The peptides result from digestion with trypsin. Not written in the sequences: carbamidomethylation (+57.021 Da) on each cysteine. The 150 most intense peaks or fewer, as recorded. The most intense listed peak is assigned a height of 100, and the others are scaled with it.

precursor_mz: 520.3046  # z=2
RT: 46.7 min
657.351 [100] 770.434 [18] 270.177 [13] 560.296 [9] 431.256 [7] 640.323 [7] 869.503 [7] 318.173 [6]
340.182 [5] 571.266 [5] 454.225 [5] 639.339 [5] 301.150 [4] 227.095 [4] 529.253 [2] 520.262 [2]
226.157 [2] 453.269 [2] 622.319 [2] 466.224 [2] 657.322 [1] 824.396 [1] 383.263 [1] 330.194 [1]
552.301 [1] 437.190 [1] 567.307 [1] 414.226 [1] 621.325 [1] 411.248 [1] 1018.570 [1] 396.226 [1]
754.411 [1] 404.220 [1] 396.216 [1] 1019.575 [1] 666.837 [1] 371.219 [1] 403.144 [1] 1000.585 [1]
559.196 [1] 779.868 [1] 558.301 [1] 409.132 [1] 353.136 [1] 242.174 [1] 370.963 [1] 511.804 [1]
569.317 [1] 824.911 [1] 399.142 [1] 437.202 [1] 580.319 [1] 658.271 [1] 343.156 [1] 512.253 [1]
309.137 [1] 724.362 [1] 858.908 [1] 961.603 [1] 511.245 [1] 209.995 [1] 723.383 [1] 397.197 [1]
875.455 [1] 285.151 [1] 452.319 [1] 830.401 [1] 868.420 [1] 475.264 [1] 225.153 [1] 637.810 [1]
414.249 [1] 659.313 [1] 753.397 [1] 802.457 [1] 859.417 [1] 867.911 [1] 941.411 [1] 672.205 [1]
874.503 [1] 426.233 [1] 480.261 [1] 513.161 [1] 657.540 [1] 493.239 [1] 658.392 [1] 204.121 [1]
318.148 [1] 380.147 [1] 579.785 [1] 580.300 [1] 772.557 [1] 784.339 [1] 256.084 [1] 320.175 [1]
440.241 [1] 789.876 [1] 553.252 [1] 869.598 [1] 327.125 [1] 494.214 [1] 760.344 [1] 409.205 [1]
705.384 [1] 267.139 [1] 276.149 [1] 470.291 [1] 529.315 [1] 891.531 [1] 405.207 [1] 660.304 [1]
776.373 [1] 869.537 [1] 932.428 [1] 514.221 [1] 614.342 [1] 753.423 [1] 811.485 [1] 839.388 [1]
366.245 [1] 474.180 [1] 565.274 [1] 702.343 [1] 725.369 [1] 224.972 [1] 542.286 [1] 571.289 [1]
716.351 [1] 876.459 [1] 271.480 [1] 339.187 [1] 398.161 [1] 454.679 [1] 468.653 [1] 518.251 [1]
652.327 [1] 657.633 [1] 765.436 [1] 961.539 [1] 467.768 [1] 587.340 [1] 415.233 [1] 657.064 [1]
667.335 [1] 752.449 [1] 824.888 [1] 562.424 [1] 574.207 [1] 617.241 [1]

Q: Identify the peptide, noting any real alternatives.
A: GLVIPELNGK
Posterior probability: 99%

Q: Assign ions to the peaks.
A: y3 (318.173) | y4 (431.256) | y5 (560.296) | y6 (657.351) | y7 (770.434) | y8 (869.503) | b3 (270.177) | b4 (383.263) | y3-17 (301.150) | y4-17 (414.226) | y5-18 (542.286) | y6-18 (639.339) | y6-17 (640.323) | y6-18(2+) (320.175) | y7-17 (753.397) | int LNG (285.151) | int IPE (340.182) | int IPEL (453.269) | int PELN (454.225) | int PELNG (511.245) | y4-17 13C (415.233)

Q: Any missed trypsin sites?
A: Missed sites: 0.

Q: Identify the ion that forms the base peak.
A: The peak at m/z 657.351 is the ion y6, which here means the last 6 residues (PELNGK), charge 1+.

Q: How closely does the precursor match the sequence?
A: The calculated m/z is 520.3109, so the error is -12.2 ppm.

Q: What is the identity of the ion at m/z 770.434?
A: m/z 770.434 represents y7, namely the last 7 residues (IPELNGK), charge 1+.